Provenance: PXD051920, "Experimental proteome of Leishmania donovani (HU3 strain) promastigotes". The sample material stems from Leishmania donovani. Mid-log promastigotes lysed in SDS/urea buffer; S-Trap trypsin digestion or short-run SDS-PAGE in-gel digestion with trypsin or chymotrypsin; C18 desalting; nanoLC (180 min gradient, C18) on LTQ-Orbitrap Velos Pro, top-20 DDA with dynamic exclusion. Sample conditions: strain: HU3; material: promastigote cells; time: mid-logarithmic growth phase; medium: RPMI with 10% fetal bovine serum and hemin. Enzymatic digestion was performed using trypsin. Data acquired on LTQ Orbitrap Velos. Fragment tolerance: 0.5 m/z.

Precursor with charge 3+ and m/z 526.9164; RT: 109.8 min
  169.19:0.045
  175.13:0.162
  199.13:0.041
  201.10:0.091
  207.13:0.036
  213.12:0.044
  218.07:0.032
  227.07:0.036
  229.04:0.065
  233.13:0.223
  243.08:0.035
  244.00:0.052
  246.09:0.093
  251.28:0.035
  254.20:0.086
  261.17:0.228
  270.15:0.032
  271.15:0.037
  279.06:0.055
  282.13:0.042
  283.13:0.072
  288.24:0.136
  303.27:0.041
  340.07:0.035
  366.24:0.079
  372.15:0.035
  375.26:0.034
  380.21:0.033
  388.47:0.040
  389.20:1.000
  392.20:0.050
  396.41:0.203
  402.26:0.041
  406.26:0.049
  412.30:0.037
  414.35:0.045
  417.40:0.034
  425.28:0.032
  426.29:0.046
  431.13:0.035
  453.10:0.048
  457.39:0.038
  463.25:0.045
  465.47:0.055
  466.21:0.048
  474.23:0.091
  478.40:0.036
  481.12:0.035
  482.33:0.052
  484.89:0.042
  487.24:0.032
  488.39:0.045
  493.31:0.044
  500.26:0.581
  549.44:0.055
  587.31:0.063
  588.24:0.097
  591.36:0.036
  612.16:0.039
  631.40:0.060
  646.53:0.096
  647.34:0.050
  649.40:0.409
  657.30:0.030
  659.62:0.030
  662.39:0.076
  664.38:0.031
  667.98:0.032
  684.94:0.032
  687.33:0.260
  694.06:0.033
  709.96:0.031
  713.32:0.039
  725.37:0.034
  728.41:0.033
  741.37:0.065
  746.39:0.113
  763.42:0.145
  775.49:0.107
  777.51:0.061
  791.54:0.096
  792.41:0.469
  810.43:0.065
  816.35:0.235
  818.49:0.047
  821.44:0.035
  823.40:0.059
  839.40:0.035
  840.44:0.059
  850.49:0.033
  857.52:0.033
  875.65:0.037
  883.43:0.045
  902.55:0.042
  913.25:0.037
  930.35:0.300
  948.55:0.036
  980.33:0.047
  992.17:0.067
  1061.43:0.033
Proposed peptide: DIHSAYENMETLR
Confidence: 99%
Mods: none; Theoretical neutral mass: 1577.7144 Da; Matched intensity: 42%; From protein: ATP synthase, Delta/Epsilon chain, beta-sandwich domain family protein (CGC20_6030, A0A3S5H7P0); Organism: Leishmania donovani; Precursor neutral mass: 1577.727 Da
Annotated peaks:
| m/z | ion |
|---|---|
| 175.13 | y1 |
| 201.10 | a2 |
| 288.24 | y2 |
| 366.24 | b3 |
| 389.20 | y3 |
| 500.26 | y4-H2O |
| 646.53 | b11^2+ |
| 649.40 | y5 |
| 687.33 | b6 |
| 746.39 | y6-NH3 |
| 763.42 | y6 |
| 816.35 | b7 |
| 930.35 | b8 |
| 1061.43 | b9 |